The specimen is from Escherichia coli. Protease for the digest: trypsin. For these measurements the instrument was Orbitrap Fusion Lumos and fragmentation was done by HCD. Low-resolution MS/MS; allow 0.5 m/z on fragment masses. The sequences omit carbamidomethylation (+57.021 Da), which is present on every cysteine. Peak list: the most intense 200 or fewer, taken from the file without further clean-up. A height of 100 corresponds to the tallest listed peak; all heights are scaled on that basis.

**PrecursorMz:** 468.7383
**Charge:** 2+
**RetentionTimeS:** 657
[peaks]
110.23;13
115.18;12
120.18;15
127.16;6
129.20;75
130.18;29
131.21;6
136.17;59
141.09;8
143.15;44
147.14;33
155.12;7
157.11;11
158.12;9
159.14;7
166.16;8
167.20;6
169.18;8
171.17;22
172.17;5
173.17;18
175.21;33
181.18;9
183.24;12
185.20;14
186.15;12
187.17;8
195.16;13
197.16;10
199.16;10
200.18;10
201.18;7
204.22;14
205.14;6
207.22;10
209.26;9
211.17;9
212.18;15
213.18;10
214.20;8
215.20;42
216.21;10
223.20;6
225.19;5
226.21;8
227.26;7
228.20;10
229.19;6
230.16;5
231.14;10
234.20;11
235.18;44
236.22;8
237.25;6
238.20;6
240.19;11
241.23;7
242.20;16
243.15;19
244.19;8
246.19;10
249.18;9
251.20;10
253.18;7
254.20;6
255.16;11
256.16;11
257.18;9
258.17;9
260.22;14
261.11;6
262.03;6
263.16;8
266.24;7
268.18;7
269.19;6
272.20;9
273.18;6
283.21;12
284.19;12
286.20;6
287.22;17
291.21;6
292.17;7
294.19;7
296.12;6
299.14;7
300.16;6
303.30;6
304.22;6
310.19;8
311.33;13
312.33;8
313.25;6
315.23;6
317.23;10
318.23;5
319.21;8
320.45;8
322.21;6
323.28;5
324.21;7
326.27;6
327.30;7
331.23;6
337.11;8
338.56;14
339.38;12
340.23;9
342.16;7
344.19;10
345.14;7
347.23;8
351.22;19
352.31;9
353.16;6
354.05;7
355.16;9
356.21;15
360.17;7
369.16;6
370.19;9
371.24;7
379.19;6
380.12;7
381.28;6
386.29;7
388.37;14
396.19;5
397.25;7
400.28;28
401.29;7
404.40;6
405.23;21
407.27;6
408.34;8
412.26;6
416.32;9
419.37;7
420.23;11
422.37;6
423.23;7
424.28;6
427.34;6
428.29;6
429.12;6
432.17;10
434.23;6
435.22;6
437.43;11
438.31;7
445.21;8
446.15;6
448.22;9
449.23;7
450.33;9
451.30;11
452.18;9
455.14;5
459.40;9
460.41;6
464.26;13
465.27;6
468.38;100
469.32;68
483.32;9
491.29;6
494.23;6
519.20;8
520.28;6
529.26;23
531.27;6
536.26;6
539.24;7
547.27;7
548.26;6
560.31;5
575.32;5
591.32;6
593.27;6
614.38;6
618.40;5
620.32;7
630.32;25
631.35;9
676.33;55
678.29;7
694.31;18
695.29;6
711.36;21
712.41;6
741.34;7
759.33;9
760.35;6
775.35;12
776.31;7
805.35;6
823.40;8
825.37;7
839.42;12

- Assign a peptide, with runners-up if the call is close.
  IETELM[Oxidation]GK [99%]

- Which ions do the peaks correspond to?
  129.20 -> y1-H2O, 215.20 -> a2, 147.14 -> y1, 243.15 -> b2, 351.22 -> y3, 694.31 -> y6, 204.22 -> y2, 464.26 -> y4, 344.19 -> b3, 823.40 -> y7, 695.29 -> y6+i, 593.27 -> y5, 455.14 -> b4-H2O, 575.32 -> y5-H2O, 225.19 -> b2-H2O

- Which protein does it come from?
  Protein SopA (sopA, P62557), residues 203 to 210.

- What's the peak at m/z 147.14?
  m/z 147.14 is y1: the last residue (K), charge 1+.